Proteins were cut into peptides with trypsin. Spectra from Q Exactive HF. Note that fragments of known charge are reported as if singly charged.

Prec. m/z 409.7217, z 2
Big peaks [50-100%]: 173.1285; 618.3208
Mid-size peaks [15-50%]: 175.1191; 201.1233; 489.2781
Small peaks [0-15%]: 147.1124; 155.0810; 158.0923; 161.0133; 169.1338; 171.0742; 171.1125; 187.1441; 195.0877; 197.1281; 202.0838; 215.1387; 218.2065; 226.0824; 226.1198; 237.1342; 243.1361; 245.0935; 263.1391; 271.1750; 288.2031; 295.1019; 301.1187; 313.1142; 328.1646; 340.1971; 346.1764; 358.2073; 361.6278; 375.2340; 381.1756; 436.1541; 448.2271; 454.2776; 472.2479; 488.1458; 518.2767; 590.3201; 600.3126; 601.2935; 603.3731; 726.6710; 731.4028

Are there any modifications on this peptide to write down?
No, nothing to report.

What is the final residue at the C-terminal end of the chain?
Arginine (R)

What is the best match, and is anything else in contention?
1. SLENSLR, probability 99%

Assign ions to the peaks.
m/z 158.0923: y1-NH3
m/z 173.1285: a2
m/z 175.1191: y1
m/z 201.1233: b2
m/z 202.0838: int NS
m/z 215.1387: int LE-CO
m/z 243.1361: int LE
m/z 271.1750: y2-NH3
m/z 288.2031: y2
m/z 358.2073: y3-NH3
m/z 375.2340: y3
m/z 472.2479: y4-NH3
m/z 489.2781: y4
m/z 600.3126: y5-H2O
m/z 601.2935: y5-NH3
m/z 618.3208: y5
m/z 731.4028: y6

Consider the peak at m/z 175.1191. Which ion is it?
m/z 175.1191 is assigned as y1, that is, the last residue (R), charge 1+.

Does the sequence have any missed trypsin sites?
The peptide contains none.

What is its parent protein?
Keratin, type I cytoskeletal 18 (KRT18, P05783), residues 319 to 325.

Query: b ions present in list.
b2.